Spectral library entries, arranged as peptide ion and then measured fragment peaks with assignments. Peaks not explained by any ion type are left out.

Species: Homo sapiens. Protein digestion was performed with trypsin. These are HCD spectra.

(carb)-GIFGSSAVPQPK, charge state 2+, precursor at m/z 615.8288
147.1130 [151](y1) 186.1236 [166](a2) 205.0973 [74](int FG) 214.1187 [536](b2) 226.1179 [266](int PQ)
226.1549 [51](y2-H2O) 233.1647 [61](int IF-CO) 244.1658 [505](y2) 261.1601 [56](int IF) 361.1859 [256](b3)
418.2104 [197](b4) 469.2761 [999](y4) 639.3806 [143](y6) 645.3057 [61](b7-H2O) 726.4156 [263](y7)
813.4503 [309](y8) 852.4629 [53](y9-H2O) 870.4699 [676](y9) 1017.5393 [214](y10)
Est. probability: 0.99

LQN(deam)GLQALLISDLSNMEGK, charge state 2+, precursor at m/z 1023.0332
147.1126 [170](y1) 185.1287 [79](int AL) 199.1800 [129](int LL-CO) 201.1228 [145](int IS) 204.1338 [191](y2)
225.1228 [128](b2-NH3) 227.1742 [138](int LL) 242.1494 [542](b2) 244.0928 [73](int QN(deam)) 286.1409 [94](int N(deam)GL)
299.1703 [82](int GLQ) 313.1863 [122](int LQA) 333.1745 [111](y3) 397.1721 [186](b4-NH3) 414.1964 [154](b4)
464.2188 [187](y4) 561.2269 [98](y5-NH3) 578.2620 [352](y5) 648.2680 [128](y6-NH3) 665.2893 [561](y6)
778.3746 [415](y7) 980.4370 [971](y9) 1093.5270 [739](y10) 1206.6049 [999](y11) 1319.6892 [342](y12)
1320.6871 [424](y12 isotope) 1390.7329 [491](y13) 1803.9185 [153](y17)
Est. probability: 0.98

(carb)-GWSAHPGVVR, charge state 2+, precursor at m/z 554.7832
209.1029 [34](int AH) 287.1134 [113](b2) 332.6971 [123](y6++) 356.1342 [136](b3-H2O) 368.2174 [51](y7++)
374.1449 [61](b3) 411.7319 [161](y8++) 427.1719 [127](b4-H2O) 430.2771 [48](y4) 504.7707 [74](y9++)
527.3292 [999](y5) 545.7804 [38](parent-H2O++) 582.2404 [121](b5) 664.3876 [306](y6) 735.4244 [177](y7)
822.4564 [298](y8)
Est. probability: 0.99